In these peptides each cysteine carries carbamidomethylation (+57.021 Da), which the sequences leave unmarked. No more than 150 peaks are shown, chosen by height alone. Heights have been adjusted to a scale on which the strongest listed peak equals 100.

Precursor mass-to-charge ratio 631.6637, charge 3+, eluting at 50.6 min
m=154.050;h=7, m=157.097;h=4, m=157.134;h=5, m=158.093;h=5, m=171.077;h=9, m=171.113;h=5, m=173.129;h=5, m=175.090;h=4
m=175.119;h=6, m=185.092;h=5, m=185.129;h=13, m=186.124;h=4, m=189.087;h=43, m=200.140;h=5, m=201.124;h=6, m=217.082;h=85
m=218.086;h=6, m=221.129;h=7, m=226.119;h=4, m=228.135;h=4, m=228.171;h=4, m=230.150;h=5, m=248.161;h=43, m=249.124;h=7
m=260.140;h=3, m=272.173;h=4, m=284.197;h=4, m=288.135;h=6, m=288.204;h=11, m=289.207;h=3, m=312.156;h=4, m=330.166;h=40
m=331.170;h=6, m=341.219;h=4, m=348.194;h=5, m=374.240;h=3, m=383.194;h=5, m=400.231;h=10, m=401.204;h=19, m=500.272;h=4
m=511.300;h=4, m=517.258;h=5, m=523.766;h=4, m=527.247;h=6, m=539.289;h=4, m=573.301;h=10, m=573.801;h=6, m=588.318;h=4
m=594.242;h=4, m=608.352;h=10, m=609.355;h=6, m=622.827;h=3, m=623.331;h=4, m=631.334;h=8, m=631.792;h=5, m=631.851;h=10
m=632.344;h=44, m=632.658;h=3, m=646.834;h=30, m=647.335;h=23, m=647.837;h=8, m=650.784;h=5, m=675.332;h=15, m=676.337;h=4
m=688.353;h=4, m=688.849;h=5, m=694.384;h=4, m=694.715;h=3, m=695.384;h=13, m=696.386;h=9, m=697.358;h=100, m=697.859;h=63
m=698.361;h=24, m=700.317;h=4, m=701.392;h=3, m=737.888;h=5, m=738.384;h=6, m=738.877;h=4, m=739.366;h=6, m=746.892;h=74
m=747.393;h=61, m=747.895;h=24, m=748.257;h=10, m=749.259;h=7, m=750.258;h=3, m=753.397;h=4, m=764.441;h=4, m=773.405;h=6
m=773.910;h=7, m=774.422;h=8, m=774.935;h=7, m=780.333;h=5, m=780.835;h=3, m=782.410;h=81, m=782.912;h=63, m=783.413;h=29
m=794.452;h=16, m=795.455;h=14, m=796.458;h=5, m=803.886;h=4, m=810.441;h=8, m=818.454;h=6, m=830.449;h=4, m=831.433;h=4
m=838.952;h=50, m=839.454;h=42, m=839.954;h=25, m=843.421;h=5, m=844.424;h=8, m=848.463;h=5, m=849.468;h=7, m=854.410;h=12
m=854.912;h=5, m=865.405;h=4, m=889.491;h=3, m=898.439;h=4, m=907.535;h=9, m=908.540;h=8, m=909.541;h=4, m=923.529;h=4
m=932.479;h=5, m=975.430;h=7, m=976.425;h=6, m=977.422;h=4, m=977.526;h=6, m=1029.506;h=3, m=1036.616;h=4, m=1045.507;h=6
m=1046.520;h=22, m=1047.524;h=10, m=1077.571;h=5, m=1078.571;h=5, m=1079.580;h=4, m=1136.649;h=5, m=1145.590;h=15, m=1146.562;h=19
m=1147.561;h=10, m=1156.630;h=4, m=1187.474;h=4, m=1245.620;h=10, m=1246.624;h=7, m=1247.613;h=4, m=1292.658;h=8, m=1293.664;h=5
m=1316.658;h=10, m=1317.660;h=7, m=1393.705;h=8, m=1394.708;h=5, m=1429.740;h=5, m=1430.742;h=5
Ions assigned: [(248.161, "y2 +TK"), (675.332, "y6"), (831.433, "y7 +R"), (932.479, "y8 +T"), (1046.520, "y9 +N"), (523.766, "y9++"), (1145.590, "y10 +V"), (573.301, "y10++"), (1292.658, "y11 +F"), (646.834, "y11++"), (1393.705, "y12 +T"), (697.358, "y12++"), (746.892, "y13++ +V"), (782.410, "y14++ +A"), (838.952, "y15++ +L"), (217.082, "b2 +SE"), (330.166, "b3 +L"), (401.204, "b4 +A"), (500.272, "b5 +V"), (230.150, "y2-H2O"), (1029.506, "y9-NH3"), (688.353, "y12-H2O++"), (688.849, "y12-NH3++"), (737.888, "y13-H2O++"), (738.384, "y13-NH3++"), (773.405, "y14-H2O++"), (312.156, "b3-H2O"), (383.194, "b4-H2O"), (189.087, "a2"), (157.097, "int(PS-CO)"), (157.134, "int(LA-CO)"), (171.113, "int(AV)"), (173.129, "int(VT-CO)"), (185.092, "int(PS)"), (185.129, "int(LA)"), (201.124, "int(VT)"), (221.129, "int(TF-CO)"), (249.124, "int(TF)"), (284.197, "int(LAV)"), (348.194, "int(VTF)"), (218.086, "b2 iso1"), (331.170, "b3 iso1"), (573.801, "y10++ iso1"), (647.335, "y11++ iso1"), (647.837, "y11++ iso2"), (676.337, "y6 iso1"), (697.859, "y12++ iso1"), (698.361, "y12++ iso2"), (747.393, "y13++ iso1"), (747.895, "y13++ iso2"), (773.910, "y14-H2O++ iso1"), (782.912, "y14++ iso1"), (783.413, "y14++ iso2"), (839.454, "y15++ iso1"), (839.954, "y15++ iso2"), (1047.524, "y9 iso1"), (1293.664, "y11 iso1"), (1394.708, "y12 iso1")]
Call: SELAVTFVNTRPSQDTK, very high
Mods: none; Formula: C81H133N23O29; Calculated mass: 1891.9640 Da; Matched intensity: 67%; Bonds covered: 11 of 16
Probable co-eluting peptide: VKPSNSSCDPGASVDIIVSPHGGLK (4+, m/z 631.08): b2 228.171, y4 374.240, y5 511.300, y6 608.352, y7 695.384, y8 794.452, y9 907.535

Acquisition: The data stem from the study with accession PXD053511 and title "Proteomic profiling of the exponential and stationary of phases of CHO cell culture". The sample originates from Cricetulus griseus. Proteins were digested with trypsin. MS instrument: Orbitrap Eclipse | fragmentation: HCD.